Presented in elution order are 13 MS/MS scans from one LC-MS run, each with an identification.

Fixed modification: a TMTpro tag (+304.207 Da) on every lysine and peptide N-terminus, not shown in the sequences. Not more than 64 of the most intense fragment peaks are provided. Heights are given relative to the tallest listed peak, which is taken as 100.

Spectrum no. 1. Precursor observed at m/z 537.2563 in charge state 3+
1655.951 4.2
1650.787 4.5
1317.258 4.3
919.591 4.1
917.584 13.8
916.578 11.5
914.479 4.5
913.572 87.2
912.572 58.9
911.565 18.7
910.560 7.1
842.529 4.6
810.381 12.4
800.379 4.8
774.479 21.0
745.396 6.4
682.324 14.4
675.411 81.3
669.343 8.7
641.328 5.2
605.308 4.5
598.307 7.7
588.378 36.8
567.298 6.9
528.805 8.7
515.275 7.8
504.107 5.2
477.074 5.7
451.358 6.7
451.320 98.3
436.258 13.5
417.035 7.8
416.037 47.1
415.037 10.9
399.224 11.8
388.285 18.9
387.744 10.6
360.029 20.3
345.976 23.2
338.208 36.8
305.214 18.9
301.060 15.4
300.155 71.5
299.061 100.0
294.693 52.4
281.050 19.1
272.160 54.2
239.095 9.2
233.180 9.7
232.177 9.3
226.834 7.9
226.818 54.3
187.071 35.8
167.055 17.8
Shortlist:
  MMDQMANHATR (prob. 90%)
Fragment matches: 305.214 is tag ion, 436.258 is b1, 567.298 is b2, 598.307 is y5, 669.343 is y6, 682.324 is b3, 800.379 is y7, 810.381 is b4

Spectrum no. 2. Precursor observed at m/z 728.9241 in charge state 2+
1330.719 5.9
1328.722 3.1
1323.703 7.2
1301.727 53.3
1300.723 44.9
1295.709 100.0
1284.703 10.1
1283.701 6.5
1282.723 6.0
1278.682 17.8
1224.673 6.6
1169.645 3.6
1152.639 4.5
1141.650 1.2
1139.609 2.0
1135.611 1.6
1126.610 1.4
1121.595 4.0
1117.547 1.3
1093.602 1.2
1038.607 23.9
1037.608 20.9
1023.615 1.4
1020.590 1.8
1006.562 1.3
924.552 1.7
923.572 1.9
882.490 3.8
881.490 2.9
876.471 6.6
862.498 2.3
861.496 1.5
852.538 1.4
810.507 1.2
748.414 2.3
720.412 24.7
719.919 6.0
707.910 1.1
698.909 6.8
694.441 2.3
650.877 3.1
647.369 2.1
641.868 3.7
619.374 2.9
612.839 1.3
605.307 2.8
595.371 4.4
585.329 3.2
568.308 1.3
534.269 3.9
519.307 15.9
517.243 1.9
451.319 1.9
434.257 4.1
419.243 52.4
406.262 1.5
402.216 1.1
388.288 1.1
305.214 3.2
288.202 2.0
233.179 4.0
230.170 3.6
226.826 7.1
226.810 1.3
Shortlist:
  DKADMLR (prob. 99%)
Fragment matches: 288.202 is y2, 305.214 is tag ion, 402.216 is y3-NH3, 419.243 is y3, 517.243 is y4-NH3, 519.307 is y6^2+, 534.269 is y4, 585.329 is b5^2+, 605.307 is y5, 619.374 is int. KAD, 641.868 is b6^2+, 719.919 is parent-H2O^2+, 720.412 is parent-NH3^2+, 852.538 is b2, 923.572 is b3, 1020.590 is b4-H2O, 1037.608 is y6, 1038.607 is b4, 1141.650 is a5, 1169.645 is b5, 1282.723 is b6
Probable co-eluting peptide: EVNTIGSK, 2+, precursor 728.44. Ions: 451.319 is y1, 595.371 is y3, 647.369 is b3, 748.414 is b4, 861.496 is b5

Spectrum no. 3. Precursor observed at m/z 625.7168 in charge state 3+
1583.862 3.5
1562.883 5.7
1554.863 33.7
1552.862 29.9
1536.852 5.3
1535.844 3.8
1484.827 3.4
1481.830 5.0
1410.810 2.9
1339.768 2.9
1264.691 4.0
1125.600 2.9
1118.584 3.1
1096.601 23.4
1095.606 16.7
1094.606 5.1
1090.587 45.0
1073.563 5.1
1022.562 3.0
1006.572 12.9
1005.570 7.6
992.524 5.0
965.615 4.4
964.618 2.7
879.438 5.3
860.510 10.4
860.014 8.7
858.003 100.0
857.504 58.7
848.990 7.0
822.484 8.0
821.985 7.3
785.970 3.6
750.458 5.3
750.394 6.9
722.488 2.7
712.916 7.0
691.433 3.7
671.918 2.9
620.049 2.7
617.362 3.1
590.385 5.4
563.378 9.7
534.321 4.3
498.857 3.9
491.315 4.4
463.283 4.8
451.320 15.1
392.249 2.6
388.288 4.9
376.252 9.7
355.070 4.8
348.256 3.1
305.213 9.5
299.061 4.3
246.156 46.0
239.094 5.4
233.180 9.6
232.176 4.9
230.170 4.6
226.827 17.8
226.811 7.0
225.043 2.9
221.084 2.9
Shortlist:
  SATADEIKK (prob. 90%)
Fragment matches: 305.213 is tag ion, 392.249 is b1, 451.320 is y1, 463.283 is b2, 498.857 is y3^2+, 563.378 is y4^2+, 617.362 is b4-H2O, 712.916 is b8^2+, 750.394 is b5, 879.438 is b6, 992.524 is b7

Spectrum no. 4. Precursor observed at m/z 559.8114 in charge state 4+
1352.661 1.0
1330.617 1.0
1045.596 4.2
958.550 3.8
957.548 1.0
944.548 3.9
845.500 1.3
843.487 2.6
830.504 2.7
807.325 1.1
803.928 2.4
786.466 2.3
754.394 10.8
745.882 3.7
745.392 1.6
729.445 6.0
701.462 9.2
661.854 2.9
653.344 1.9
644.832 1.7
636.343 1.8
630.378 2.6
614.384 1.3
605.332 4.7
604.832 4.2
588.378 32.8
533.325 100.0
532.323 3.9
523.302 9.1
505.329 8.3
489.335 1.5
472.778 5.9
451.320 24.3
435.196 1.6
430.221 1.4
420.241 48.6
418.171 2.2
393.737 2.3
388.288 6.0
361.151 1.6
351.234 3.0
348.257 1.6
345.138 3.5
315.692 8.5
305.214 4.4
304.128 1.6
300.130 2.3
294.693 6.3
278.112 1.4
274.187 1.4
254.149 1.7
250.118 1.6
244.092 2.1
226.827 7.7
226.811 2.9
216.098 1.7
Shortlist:
  DIPVGGANYTNEIHK (prob. 99%)
Fragment matches: 216.098 is int. TN, 244.092 is int. NE, 250.118 is int. NY-CO, 254.149 is int. PVG, 278.112 is int. NY, 294.693 is y2^2+, 300.130 is int. GGAN, 305.214 is tag ion, 345.138 is int. TNE, 351.234 is y3^2+, 420.241 is b1, 451.320 is y1, 472.778 is y5^2+, 505.329 is a2, 523.302 is y6^2+, 533.325 is b2, 588.378 is y2, 604.832 is y7^2+, 605.332 is y7^2+ isotope, 630.378 is b3, 653.344 is y8-NH3^2+, 661.854 is y8^2+, 701.462 is y3, 729.445 is b4, 745.392 is y11-H2O^2+, 745.882 is y11-NH3^2+, 754.394 is y11^2+, 786.466 is b5, 803.928 is y12^2+, 830.504 is y4, 843.487 is b6, 944.548 is y5, 1045.596 is y6

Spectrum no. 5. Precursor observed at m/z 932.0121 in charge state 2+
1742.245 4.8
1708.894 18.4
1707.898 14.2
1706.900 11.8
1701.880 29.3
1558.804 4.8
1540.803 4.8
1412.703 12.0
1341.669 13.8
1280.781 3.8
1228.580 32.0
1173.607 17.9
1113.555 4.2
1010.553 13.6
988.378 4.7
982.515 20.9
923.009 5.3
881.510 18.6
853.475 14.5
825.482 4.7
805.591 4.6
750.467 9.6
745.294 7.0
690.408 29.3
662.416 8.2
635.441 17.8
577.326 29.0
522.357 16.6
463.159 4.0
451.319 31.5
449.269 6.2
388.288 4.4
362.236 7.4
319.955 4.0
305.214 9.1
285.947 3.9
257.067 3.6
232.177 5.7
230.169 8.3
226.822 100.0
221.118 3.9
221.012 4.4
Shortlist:
  GSQIYEMDLAK (prob. 99%)
Fragment matches: 305.214 is tag ion, 362.236 is b1, 449.269 is b2, 451.319 is y1, 522.357 is y2, 577.326 is b3, 635.441 is y3, 662.416 is a4, 690.408 is b4, 750.467 is y4, 825.482 is a5, 853.475 is b5, 881.510 is y5, 923.009 is parent-H2O^2+, 982.515 is b6, 1010.553 is y6, 1113.555 is b7, 1173.607 is y7, 1228.580 is b8, 1341.669 is b9, 1412.703 is b10

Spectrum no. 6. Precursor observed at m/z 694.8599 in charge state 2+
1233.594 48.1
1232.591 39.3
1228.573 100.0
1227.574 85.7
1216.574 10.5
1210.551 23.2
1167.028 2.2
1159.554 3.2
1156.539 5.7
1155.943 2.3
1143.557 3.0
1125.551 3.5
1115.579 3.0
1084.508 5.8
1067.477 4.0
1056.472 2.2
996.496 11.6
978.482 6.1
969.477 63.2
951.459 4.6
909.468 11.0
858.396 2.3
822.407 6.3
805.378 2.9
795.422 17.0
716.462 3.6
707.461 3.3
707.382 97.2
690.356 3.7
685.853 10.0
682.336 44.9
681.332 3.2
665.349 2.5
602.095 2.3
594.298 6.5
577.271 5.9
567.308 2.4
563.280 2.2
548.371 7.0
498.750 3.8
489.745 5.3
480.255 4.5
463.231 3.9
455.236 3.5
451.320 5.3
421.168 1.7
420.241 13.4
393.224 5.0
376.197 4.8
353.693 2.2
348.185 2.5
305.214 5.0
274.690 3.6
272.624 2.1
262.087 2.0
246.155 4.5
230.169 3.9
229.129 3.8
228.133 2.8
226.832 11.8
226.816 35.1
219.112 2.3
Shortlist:
  DFDLNSFAR (prob. 99%)
Fragment matches: 219.112 is int. FA, 228.133 is int. LN, 229.129 is y2-NH3, 246.155 is y2, 305.214 is tag ion, 376.197 is y3-NH3, 393.224 is y3, 420.241 is b1, 463.231 is y4-NH3, 480.255 is y4, 567.308 is b2, 577.271 is y5-NH3, 594.298 is y5, 682.336 is b3, 685.853 is parent-H2O^2+, 690.356 is y6-NH3, 707.382 is y6, 795.422 is b4, 805.378 is y7-NH3, 822.407 is y7, 909.468 is b5, 951.459 is y8-H2O, 969.477 is y8, 978.482 is b6-H2O, 996.496 is b6, 1125.551 is b7-H2O, 1143.557 is b7

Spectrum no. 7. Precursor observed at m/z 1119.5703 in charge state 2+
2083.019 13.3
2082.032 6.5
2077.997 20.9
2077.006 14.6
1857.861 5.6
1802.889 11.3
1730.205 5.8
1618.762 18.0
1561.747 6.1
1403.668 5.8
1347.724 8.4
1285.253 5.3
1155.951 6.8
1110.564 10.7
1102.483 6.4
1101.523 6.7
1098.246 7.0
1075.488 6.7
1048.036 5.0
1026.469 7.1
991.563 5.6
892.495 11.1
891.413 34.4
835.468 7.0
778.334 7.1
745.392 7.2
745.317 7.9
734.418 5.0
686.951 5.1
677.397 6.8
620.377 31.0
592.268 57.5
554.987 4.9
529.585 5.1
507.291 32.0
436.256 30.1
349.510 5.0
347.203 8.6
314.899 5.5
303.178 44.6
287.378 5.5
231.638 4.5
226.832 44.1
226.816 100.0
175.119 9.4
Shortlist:
  MALGGTGVQLDIADSSDGAR (prob. 99%)
Fragment matches: 175.119 is y1, 303.178 is y3, 436.256 is b1, 507.291 is b2, 592.268 is y6, 620.377 is b3, 677.397 is b4, 734.418 is b5, 778.334 is y8, 835.468 is b6, 891.413 is y9, 892.495 is b7, 991.563 is b8, 1101.523 is y11-H2O, 1110.564 is parent-H2O^2+, 1347.724 is b11, 1403.668 is y14, 1561.747 is y16, 1618.762 is y17, 1802.889 is y19

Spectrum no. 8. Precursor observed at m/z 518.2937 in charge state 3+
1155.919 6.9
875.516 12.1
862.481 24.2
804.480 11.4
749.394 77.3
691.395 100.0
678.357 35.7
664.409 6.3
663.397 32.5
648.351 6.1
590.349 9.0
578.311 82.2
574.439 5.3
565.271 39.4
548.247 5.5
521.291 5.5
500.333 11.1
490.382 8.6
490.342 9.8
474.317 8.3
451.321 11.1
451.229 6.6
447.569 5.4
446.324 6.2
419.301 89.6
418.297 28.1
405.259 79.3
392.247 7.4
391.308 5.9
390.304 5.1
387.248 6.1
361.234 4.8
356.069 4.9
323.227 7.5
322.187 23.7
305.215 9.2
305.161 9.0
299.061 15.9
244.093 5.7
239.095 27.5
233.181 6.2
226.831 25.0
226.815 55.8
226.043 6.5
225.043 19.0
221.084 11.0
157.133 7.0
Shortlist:
  SEGLIAINEFR (prob. 99%)
Fragment matches: 244.093 is int. NE, 305.161 is y2-NH3, 305.215 is tag ion, 322.187 is y2, 392.247 is b1, 451.229 is y3, 521.291 is b2, 548.247 is y4-NH3, 565.271 is y4, 578.311 is b3, 663.397 is a4, 678.357 is y5, 691.395 is b4, 749.394 is y6, 804.480 is b5, 862.481 is y7, 875.516 is b6

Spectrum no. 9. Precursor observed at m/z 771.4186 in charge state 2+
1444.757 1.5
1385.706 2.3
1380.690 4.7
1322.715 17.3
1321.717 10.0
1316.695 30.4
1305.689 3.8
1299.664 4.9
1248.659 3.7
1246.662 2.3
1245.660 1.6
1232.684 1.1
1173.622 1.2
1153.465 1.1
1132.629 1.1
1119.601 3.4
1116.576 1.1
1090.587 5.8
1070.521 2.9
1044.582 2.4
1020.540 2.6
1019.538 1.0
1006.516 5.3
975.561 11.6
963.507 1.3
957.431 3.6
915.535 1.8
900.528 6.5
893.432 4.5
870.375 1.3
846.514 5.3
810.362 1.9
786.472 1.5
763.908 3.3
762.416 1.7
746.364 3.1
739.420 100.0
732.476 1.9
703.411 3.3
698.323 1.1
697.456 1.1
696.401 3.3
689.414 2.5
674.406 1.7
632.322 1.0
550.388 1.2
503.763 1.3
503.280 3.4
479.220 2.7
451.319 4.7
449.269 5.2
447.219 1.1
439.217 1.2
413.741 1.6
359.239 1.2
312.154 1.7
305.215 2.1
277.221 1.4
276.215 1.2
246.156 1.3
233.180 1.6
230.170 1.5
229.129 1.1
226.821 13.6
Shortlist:
  M(ox)DENFLLIAR (prob. 90%)
Fragment matches: 229.129 is y2-NH3, 246.156 is y2, 305.215 is tag ion, 359.239 is y3, 503.280 is b2-CH4SO, 632.322 is b3-CH4SO, 732.476 is y6, 739.420 is parent-CH4SO^2+, 746.364 is b4-CH4SO, 762.416 is parent-H2O^2+, 810.362 is b4, 846.514 is y7, 893.432 is b5-CH4SO, 957.431 is b5, 975.561 is y8, 1006.516 is b6-CH4SO, 1070.521 is b6, 1090.587 is y9, 1119.601 is b7-CH4SO, 1232.684 is b8-CH4SO

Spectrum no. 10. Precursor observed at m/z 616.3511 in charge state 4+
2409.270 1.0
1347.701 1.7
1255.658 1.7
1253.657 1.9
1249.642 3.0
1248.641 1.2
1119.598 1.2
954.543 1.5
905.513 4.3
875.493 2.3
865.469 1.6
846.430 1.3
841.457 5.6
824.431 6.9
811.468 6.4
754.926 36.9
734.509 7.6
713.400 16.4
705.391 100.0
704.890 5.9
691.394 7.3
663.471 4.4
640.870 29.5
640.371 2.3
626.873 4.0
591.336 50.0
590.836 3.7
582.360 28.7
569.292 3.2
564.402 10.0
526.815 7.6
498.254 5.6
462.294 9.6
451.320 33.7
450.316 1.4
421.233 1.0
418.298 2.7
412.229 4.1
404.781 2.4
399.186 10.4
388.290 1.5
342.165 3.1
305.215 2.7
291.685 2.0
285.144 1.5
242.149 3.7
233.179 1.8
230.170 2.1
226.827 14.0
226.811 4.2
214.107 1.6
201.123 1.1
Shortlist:
  KADEEVEVLQMMK (prob. 99%)
Fragment matches: 242.149 is int. LQ, 291.685 is y2^2+, 305.215 is tag ion, 404.781 is b2^2+, 421.233 is y4^2+, 451.320 is y1, 462.294 is b3^2+, 526.815 is b4^2+, 582.360 is y2, 591.336 is b5^2+, 640.870 is b6^2+, 705.391 is b7^2+, 713.400 is y3, 754.926 is b8^2+, 811.468 is b9^2+, 824.431 is y4-NH3, 841.457 is y4, 875.493 is b10^2+, 954.543 is y5

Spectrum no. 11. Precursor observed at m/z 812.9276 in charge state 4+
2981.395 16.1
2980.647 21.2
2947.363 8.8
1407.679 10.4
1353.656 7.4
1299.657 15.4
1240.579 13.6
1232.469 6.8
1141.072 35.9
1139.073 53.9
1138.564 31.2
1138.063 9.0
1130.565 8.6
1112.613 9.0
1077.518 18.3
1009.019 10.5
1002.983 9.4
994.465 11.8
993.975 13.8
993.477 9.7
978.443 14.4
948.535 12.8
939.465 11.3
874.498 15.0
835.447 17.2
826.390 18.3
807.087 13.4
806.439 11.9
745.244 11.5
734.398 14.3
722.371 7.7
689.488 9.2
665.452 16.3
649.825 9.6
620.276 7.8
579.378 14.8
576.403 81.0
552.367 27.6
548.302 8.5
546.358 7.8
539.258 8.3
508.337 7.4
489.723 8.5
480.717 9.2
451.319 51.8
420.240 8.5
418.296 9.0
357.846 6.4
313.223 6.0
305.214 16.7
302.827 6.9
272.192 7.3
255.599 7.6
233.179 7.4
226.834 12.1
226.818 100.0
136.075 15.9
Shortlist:
  GTGGGNDDVYIQSIGNTGEPAYILTK (prob. 90%)
Fragment matches: 136.075 is imm(Y), 305.214 is tag ion, 451.319 is y1, 552.367 is y2, 665.452 is y3, 948.535 is y15^2+, 978.443 is b8, 1077.518 is b9, 1240.579 is b10, 1299.657 is y21-NH3^2+, 1353.656 is b11

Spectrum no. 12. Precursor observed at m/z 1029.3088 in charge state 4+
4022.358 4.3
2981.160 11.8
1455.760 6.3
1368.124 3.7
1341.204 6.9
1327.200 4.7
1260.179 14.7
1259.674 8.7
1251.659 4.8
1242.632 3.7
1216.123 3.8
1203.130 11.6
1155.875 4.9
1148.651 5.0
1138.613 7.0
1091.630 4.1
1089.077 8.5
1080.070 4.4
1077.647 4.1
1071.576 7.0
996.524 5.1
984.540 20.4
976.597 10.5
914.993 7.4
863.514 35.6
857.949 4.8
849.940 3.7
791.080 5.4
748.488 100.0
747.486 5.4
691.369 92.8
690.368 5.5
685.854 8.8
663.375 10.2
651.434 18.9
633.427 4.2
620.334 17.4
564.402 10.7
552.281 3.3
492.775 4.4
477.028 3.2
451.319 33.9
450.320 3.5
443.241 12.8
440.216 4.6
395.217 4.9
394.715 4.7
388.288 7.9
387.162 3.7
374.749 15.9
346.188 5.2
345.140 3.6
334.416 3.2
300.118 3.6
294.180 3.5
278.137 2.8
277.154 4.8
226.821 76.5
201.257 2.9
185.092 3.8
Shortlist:
  GSGNAPPVSGNQGETSKVELYIDQTIDPSIK (prob. 99%)
Fragment matches: 185.092 is int. PS, 277.154 is int. LY, 294.180 is int. PPV, 300.118 is int. DPS, 345.140 is int. DQT, 374.749 is y4^2+, 387.162 is int. SGNQ, 451.319 is y1, 552.281 is int. PPVSGN, 564.402 is y2, 620.334 is b4, 633.427 is y3-H2O, 651.434 is y3, 663.375 is a5, 691.369 is b5, 748.488 is y4, 863.514 is y5, 976.597 is y6, 984.540 is b8, 1071.576 is b9, 1077.647 is y7, 1080.070 is b17-H2O^2+, 1089.077 is b17^2+, 1138.613 is b18^2+, 1203.130 is b19^2+, 1242.632 is b11, 1251.659 is y30^3+, 1259.674 is b20^2+, 1260.179 is b20^2+ isotope, 1341.204 is b21^2+

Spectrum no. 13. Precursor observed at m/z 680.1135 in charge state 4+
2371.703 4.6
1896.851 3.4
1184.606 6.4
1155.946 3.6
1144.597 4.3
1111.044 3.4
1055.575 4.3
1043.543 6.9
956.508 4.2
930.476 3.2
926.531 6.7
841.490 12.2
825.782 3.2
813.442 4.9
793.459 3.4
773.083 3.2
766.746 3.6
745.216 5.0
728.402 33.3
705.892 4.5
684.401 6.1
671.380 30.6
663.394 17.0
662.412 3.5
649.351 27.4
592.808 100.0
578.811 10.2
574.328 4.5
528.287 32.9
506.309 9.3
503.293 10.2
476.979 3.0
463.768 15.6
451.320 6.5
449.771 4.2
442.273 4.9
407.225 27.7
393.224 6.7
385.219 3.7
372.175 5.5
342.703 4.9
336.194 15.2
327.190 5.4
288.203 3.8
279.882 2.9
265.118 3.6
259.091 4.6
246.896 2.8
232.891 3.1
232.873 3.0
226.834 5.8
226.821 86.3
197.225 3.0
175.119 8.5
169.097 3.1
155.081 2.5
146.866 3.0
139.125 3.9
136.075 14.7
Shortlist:
  HLEEIEEILYTSDLGPATVQR (prob. 99%)
Fragment matches: 136.075 is imm(Y), 155.081 is int. GP, 169.097 is int. PA, 175.119 is y1, 259.091 is int. EE, 265.118 is int. YT, 327.190 is y6-H2O^2+, 336.194 is y6^2+, 342.703 is b3^2+, 372.175 is int. LEE, 385.219 is y3-NH3, 407.225 is b4^2+, 442.273 is b1, 463.768 is b5^2+, 503.293 is y4, 528.287 is b6^2+, 574.328 is y5, 592.808 is b7^2+, 649.351 is b8^2+, 671.380 is y6, 684.401 is b3, 705.892 is b9^2+, 728.402 is y7, 813.442 is b4, 841.490 is y8, 926.531 is b5, 956.508 is y9, 1043.543 is y10, 1055.575 is b6, 1144.597 is y11, 1184.606 is b7

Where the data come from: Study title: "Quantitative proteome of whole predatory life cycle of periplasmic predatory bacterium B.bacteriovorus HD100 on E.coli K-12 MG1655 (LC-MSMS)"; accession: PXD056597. Organism of origin: Bdellovibrio bacteriovorus HD100. The sample: strain: HD100 and K-12 MG1655; material: cell pellet; genotype: wild type; medium: Ca/HEPES buffer. The proteins had been digested by trypsin. Mass spectrometer used: Orbitrap Fusion Lumos.